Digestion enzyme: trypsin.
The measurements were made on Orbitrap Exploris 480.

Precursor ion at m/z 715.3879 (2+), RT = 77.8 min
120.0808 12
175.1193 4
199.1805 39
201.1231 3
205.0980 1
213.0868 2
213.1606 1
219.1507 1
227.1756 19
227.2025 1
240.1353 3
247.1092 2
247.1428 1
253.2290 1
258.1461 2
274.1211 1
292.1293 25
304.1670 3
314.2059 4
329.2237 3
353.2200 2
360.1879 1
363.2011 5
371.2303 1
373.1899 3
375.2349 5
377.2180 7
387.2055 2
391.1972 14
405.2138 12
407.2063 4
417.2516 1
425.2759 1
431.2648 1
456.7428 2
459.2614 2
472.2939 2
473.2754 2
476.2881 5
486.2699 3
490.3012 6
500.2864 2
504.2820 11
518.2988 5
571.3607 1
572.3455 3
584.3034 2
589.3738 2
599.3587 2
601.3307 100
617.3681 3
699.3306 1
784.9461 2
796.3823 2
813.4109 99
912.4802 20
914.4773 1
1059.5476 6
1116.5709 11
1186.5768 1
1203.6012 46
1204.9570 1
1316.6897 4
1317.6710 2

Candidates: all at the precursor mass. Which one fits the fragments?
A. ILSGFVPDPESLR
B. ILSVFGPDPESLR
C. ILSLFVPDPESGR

Best fit: A

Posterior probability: 0.99
Assigned peaks: y5 601.3307, y7 813.4109, y11 1203.6012, a2 199.1805, int(SGF) 292.1293, y8 912.4802, b2 227.1756, int(SGFV) 391.1972, immonium F 120.0808, int(LSGF) 405.2138, y10 1116.5709, y4 504.2820, a5 490.3012, y9 1059.5476, b5 518.2988, y3 375.2349, y1 175.1193, b3 314.2059, y7^2 407.2063, y12 1316.6897, int(LS) 201.1231, y4-H2O 486.2699, int(GFV) 304.1670, int(LSG-H2O) 240.1353, b6 617.3681, y5-NH3 584.3034, a6 589.3738, y7-NH3 796.3823, y8^2 456.7428, b6-H2O 599.3587, int(LSG) 258.1461, b4-H2O 353.2200, b5-H2O 500.2864, int(PD) 213.0868, b4 371.2303, int(GF) 205.0980, int(FV-CO) 219.1507, y11-NH3 1186.5768, y6-NH3 699.3306, int(SGF-H2O) 274.1211, int(FV) 247.1428